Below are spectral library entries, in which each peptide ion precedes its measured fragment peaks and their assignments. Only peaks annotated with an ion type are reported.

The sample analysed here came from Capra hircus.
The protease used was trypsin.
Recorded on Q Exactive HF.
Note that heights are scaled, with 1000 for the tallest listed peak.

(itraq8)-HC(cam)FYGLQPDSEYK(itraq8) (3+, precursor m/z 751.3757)
301.653 1000 "b2^2+", 442.267 667 "b1",
375.186 534 "b3^2+", 451.314 511 "y1",
485.229 374 "b5^2+", 110.072 373 "imm. H",
969.457 372 "b5", 136.076 326 "imm. Y",
101.071 300 "imm. Q", 213.087 295 "int(PD)",
614.372 277 "y2", 414.271 255 "a1",
602.295 252 "b2", 133.043 222 "imm. C(cam)",
305.209 216 "intact tag", 749.371 186 "b3",
1042.539 185 "y6", 830.448 167 "y4",
456.719 164 "b4^2+", 300.120 154 "int(PDS)",
221.638 148 "b1^2+", 912.430 147 "b4",
185.092 133 "int(PD-CO)"
Conf.: very strong

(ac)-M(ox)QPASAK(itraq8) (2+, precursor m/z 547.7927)
190.053 1000 "b1", 101.071 714 "imm. Q",
451.314 502 "y1", 609.384 370 "y3",
777.473 264 "y5", 680.420 248 "y4",
522.354 242 "y2", 444.266 190 "y6-H2O^2+",
141.103 186 "int(PA-CO)", 169.097 133 "int(PA)",
162.058 116 "a1", 254.114 107 "b2-CH4SO",
318.113 96 "b2", 131.081 96 "int(AS-CO)",
159.076 52 "int(AS)", 226.118 46 "int(QP)",
141.066 45 "int(AS-H2O)", 389.243 43 "y5^2+"
Conf.: very strong

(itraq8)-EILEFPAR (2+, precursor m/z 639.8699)
434.251 1000 "b1", 175.119 836 "y1",
490.278 791 "y4", 326.183 777 "y3-NH3",
845.487 477 "y7", 789.464 434 "b4",
547.335 385 "b2", 343.209 382 "y3",
732.404 297 "y6", 660.418 266 "b3",
243.134 252 "int(LE)", 619.321 220 "y5",
169.097 210 "int(PA)", 473.252 207 "y4-NH3",
102.055 190 "imm. E", 141.103 137 "int(PA-CO)",
158.093 121 "y1-NH3", 229.130 117 "y2-NH3",
406.257 112 "a1", 356.219 110 "int(ILE)"
Conf.: very strong

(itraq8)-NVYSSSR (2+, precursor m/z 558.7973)
419.251 1000 "b1", 175.119 644 "y1",
136.076 624 "imm. Y", 518.320 526 "b2",
599.278 495 "y5", 698.347 372 "y6",
158.092 332 "y1-NH3", 245.124 299 "y2-NH3",
436.215 279 "y4", 490.326 223 "a2",
112.087 211 "imm. R-NH3", 332.157 191 "y3-NH3",
681.387 159 "b3", 582.252 158 "y5-NH3",
419.188 144 "y4-NH3", 349.183 143 "y3",
262.152 125 "y2", 550.288 117 "precursor-NH3^2+"
Conf.: very strong

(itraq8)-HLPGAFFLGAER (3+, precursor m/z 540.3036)
110.071 1000 "imm. H", 442.267 930 "b1",
155.082 452 "int(PG)", 967.488 386 "y9",
221.637 381 "b1^2+", 226.119 355 "int(PGA)",
175.119 332 "y1", 692.373 325 "y6",
1064.553 314 "y10", 414.274 262 "a1",
545.306 256 "y5", 839.439 253 "y7",
432.220 237 "y4", 555.357 203 "b2",
373.186 143 "int(PGAF)", 390.734 140 "b5^2+",
102.055 120 "imm. E", 278.180 107 "b2^2+"
Conf.: very strong